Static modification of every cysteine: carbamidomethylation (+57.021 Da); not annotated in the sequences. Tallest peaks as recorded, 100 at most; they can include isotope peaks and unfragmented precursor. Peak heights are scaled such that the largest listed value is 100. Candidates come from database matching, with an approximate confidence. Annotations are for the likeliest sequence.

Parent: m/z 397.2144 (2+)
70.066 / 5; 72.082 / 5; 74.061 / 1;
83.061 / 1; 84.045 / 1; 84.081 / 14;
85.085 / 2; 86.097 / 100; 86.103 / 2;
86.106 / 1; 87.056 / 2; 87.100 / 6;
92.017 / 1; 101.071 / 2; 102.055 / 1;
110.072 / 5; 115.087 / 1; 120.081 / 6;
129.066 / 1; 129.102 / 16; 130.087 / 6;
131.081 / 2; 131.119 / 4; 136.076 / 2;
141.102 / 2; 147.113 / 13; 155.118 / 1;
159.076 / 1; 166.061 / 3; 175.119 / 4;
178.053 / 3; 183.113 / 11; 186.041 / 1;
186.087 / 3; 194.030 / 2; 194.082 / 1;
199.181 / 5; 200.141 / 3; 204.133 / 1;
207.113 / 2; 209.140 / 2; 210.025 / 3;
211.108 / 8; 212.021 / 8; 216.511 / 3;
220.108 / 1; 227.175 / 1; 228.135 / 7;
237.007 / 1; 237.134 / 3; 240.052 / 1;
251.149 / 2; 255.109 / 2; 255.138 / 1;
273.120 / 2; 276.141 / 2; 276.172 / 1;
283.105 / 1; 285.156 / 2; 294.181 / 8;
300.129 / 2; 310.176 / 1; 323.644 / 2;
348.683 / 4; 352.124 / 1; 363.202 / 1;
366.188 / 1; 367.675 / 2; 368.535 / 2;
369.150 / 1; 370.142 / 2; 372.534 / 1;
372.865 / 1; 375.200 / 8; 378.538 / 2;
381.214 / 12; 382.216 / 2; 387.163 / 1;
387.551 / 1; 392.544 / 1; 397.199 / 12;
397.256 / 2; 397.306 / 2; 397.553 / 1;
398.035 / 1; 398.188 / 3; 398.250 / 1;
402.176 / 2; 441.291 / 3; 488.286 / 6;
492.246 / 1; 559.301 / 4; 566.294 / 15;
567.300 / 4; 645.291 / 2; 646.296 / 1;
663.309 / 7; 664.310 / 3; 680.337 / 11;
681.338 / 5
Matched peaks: 84.045 = immonium Q-NH3; 84.081 = immonium K-NH3; 85.085 = immonium K-NH3 isotope; 86.097 = immonium L/I; 87.056 = immonium N; 101.071 = immonium Q; 120.081 = immonium F; 129.102 = y1-H2O+; 130.087 = y1-NH3+; 147.113 = y1+; 186.087 = int. GQ; 200.141 = a2+; 211.108 = b2-NH3+; 228.135 = b2+; 255.109 = int. GQS-H2O; 255.138 = y4++; 273.120 = int. GQS; 276.172 = y2-H2O+; 285.156 = b3+; 294.181 = y2+; 300.129 = int. NGQ; 363.202 = y3-H2O+; 381.214 = y3+; 382.216 = y3+ isotope; 387.163 = int. NGQS; 492.246 = y4-NH3+; 566.294 = y5+; 567.300 = y5+ isotope; 663.309 = y6-NH3+; 664.310 = y6-NH3+ isotope; 680.337 = y6+; 681.338 = y6+ isotope
Likeliest peptide: LNGQSFK
Reliability: 99%
Next best: -
PTMs: none
Molecular formula: C35H56N10O11
Theoretical neutral mass: 792.4130 Da
Bonds covered: 6 of 6
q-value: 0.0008
Protein match: Photosystem II CP47 reaction center protein (psbB, D1J718)
Observed mass: 792.414 Da

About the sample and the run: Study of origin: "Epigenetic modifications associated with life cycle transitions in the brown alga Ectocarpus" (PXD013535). The sample is from Ectocarpus siliculosus. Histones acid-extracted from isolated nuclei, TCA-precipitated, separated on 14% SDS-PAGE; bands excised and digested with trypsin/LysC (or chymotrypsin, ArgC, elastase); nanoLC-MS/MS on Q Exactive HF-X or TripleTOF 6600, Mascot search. Sample details: strain: Ec32; material: histones from isolated nuclei; extract: acid-extracted histones, SDS-PAGE gel band, protease digest. Digestion was done with trypsin. The measurements used Q Exactive HF-X as the mass spectrometer and HCD for fragmentation.